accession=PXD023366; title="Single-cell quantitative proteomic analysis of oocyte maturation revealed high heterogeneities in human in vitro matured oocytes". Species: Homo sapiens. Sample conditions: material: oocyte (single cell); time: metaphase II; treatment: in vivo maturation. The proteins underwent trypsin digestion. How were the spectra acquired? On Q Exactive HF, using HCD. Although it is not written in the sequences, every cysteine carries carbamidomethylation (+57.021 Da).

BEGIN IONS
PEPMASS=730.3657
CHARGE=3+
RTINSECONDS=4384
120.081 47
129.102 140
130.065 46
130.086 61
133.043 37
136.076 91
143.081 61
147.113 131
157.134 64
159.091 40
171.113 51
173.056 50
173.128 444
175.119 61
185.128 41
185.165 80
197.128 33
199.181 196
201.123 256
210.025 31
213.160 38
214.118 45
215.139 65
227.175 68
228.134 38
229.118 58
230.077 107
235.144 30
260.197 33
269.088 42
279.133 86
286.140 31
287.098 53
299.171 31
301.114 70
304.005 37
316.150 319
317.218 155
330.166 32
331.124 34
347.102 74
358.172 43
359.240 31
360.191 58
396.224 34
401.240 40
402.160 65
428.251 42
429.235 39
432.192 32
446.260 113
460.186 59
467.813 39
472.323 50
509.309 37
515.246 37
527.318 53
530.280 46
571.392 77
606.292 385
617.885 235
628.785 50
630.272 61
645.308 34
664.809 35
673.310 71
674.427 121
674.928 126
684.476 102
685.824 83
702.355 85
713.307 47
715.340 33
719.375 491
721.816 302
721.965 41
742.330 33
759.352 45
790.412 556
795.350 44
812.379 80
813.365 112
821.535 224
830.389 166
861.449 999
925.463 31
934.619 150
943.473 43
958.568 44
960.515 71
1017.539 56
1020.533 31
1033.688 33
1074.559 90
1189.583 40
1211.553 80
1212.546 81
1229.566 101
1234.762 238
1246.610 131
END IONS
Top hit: SLDLTDNALGDGGVAALCEGLK
Posterior probability: 99%
Close rivals: none found
Mods: only the fixed ones | Calculated monoisotopic mass: 2188.0682 Da | Share of listed intensity explained: 66% | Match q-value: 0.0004 | Observed mass: 2188.075 Da | Order not shown by the fragments: S1-L2
Assigned peaks: y1-H2O = 129.10, y1-NH3 = 130.09, immonium C(cam) = 133.04, int(AA) = 143.08, y1 = 147.11, int(AL-CO) = 157.13, int(LG) = 171.11, int(GD) = 173.06, a2 = 173.13, int(AL) = 185.13, int(LT-H2O) = 197.13, b2 = 201.12, int(GGV) = 214.12, int(LT) = 215.14, int(GVA) = 228.13, int(LD) = 229.12, int(DN) = 230.08, y2 = 260.20, int(LGD) = 286.14, int(GDGG) = 287.10, int(NAL) = 299.17, int(DNA) = 301.11, b3 = 316.15, y3 = 317.22, int(DLT) = 330.17, int(TDN) = 331.12, int(CEG) = 347.10, y6^2 = 360.19, a4 = 401.24, int(TDNA) = 402.16, y4-H2O = 428.25, b4 = 429.24, y4 = 446.26, int(LCEG) = 460.19, b5 = 530.28, y5 = 606.29, b6 = 645.31, y6-NH3 = 702.36, y6 = 719.38, b7-NH3 = 742.33, b7 = 759.35, y7 = 790.41, b8-H2O = 812.38, b8-NH3 = 813.37, b8 = 830.39, y8 = 861.45, b9-H2O = 925.46, b9 = 943.47, y9 = 960.52, y10 = 1017.54, y11 = 1074.56, y12 = 1189.58, b13-H2O = 1211.55, b13-NH3 = 1212.55, b13 = 1229.57, y13 = 1246.61